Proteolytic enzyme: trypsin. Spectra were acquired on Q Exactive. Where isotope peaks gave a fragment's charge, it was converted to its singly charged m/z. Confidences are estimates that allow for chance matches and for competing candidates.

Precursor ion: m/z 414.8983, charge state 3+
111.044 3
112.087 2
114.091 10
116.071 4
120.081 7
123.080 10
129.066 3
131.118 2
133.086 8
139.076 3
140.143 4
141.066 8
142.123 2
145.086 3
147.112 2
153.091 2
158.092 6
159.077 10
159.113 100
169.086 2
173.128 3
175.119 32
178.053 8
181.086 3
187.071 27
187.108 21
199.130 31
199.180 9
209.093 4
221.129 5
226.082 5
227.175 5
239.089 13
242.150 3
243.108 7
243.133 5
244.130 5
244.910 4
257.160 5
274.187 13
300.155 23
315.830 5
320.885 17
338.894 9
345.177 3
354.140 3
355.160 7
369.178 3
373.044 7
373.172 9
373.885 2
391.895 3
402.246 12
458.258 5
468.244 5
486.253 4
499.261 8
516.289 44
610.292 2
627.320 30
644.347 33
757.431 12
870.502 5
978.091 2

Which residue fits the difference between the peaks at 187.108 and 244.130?
A difference of 57.022 is observed; it matches glycine (G), residue mass 57.021.

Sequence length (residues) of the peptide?
Peptide length = 11 residues.

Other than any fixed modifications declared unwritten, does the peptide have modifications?
No, nothing to report.

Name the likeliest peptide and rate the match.
SVGELLQNQVR (near certain)

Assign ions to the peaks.
y(1) 175.119; y(2) 274.187; y(3) 402.246; y(4) 516.289; y(5) 644.347; y(6) 757.431; b(2) 187.108; b(3) 244.130; b(4) 373.172; b(5) 486.253; y(1)-NH3 158.092; y(2)-NH3 257.160; y(4)-NH3 499.261; y(5)-NH3 627.320; b(4)-H2O 355.160; b(5)-H2O 468.244; a(2) 159.113; a(4) 345.177; a(5) 458.258; int GE-CO 159.077; int GE 187.071; int LL-CO 199.180; int LL 227.175; int LQ 242.150; int QN 243.108; int EL 243.133; int GEL 300.155; R-NH3 immonium 112.087

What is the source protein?
DNA-directed RNA polymerase subunit beta (rpoB, Q31N17), residues 316 to 326; it is shared, with other genes numbering 1.